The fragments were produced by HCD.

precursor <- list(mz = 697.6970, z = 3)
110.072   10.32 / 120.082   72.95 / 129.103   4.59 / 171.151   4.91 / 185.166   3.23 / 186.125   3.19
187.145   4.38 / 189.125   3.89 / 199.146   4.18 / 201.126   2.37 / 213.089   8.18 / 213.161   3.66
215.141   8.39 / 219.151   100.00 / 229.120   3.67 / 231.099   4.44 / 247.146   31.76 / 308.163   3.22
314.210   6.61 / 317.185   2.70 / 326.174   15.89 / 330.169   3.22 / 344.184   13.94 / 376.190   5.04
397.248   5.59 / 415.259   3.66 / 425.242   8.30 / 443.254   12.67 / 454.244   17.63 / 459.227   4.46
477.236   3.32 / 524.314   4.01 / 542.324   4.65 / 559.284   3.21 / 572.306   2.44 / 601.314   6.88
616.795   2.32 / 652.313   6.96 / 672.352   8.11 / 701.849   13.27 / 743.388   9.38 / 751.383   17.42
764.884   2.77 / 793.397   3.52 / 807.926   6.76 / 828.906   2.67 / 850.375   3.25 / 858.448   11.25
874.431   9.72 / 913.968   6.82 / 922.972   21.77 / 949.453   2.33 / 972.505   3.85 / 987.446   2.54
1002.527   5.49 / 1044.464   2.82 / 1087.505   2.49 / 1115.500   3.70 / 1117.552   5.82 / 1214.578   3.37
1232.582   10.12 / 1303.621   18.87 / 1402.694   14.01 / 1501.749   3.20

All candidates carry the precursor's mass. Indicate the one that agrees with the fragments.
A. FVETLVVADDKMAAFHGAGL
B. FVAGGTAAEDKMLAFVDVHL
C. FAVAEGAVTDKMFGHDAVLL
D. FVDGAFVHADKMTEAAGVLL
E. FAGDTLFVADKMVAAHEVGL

A; FVETLVVADDKMAAFHGAGL. Matched b and y ions per candidate: 25 for A, 3 for B, 2 for C, 3 for D and 2 for E.

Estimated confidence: 0.99
Ions assigned: 110.072 -> immonium H, 120.082 -> immonium F, 171.151 -> internal-VV-CO, 185.166 -> internal-LV-CO, 187.145 -> internal-TL-CO, 189.125 -> y_2, 199.146 -> internal-VV, 201.126 -> internal-VE-CO, 213.089 -> internal-ET-H2O, 213.161 -> internal-LV, 215.141 -> internal-TL, 219.151 -> a_2, 229.120 -> internal-VE, 231.099 -> internal-ET, 247.146 -> b_2, 314.210 -> internal-TLV, 317.185 -> y_4, 326.174 -> internal-ETL-H2O, 330.169 -> internal-VET, 344.184 -> internal-ETL, 376.190 -> b_3, 443.254 -> internal-VETL, 454.244 -> y_5, 459.227 -> b_4-H2O, 477.236 -> b_4, 559.284 -> y_11²⁺, 601.314 -> y_6, 616.795 -> y_12²⁺, 652.313 -> y_13²⁺, 672.352 -> y_7, 701.849 -> y_14²⁺, 743.388 -> y_8, 751.383 -> y_15²⁺, 807.926 -> y_16²⁺, 858.448 -> y_17²⁺, 874.431 -> y_9, 913.968 -> y_18-H2O²⁺, 922.972 -> y_18²⁺, 972.505 -> y_19²⁺, 1002.527 -> y_10, 1117.552 -> y_11, 1214.578 -> y_12-H2O, 1232.582 -> y_12, 1303.621 -> y_13, 1402.694 -> y_14, 1501.749 -> y_15